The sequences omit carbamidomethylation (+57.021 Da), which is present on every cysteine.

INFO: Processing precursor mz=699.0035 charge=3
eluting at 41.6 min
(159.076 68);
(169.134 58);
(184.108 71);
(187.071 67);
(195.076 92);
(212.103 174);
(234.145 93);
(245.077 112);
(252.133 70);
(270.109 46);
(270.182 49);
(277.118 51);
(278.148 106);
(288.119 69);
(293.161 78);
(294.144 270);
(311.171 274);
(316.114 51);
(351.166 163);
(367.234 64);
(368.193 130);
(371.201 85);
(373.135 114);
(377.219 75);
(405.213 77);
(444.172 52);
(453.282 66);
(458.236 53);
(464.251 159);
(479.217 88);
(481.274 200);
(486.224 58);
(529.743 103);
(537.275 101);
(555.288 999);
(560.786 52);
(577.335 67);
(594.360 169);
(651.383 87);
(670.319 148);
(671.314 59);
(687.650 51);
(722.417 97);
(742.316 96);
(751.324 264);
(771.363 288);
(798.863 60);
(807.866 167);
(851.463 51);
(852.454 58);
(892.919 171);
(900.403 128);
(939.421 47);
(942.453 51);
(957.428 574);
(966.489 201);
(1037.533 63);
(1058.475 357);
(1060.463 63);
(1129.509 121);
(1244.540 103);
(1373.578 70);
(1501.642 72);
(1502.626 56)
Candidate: NPVGLIGAEN[Deamidated]ATGETDPSHSK (confidence 99%)
Species: Homo sapiens
Fragment annotation: TG internal = 159.08 | a2 = 184.11 | N[Deamidated]A internal = 187.07 | b2-NH3 = 195.08 | b2 = 212.10 | y2 = 234.15 | EN[Deamidated] internal = 245.08 | N[Deamidated]AT-H2O internal = 270.11 | VGL internal = 270.18 | y5++ = 278.15 | N[Deamidated]AT internal = 288.12 | b3-H2O = 293.16 | b3-NH3 = 294.14 | b3 = 311.17 | AEN[Deamidated] internal = 316.11 | b4-NH3 = 351.17 | PVGL internal = 367.23 | b4 = 368.19 | y3 = 371.20 | GAEN[Deamidated] internal = 373.14 | a5 = 453.28 | y4 = 458.24 | b5-NH3 = 464.25 | y9++ = 479.22 | b5 = 481.27 | y10++ = 529.74 | y5-H2O = 537.28 | y5 = 555.29 | b6-NH3 = 577.34 | b6 = 594.36 | b7 = 651.38 | y6 = 670.32 | b8 = 722.42 | y15-H2O++ = 742.32 | y15++ = 751.32 | y7 = 771.36 | y16-H2O++ = 798.86 | y16++ = 807.87 | b9 = 851.46 | y18++ = 892.92 | y8 = 900.40 | y9-H2O = 939.42 | y19++ = 942.45 | y9 = 957.43 | b10 = 966.49 | b11 = 1037.53 | y10 = 1058.48 | y11 = 1129.51 | y12 = 1244.54 | y13 = 1373.58 | y15 = 1501.64

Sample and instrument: The sample comes from Homo sapiens. The sample was digested using trypsin. Acquired with HCD fragmentation.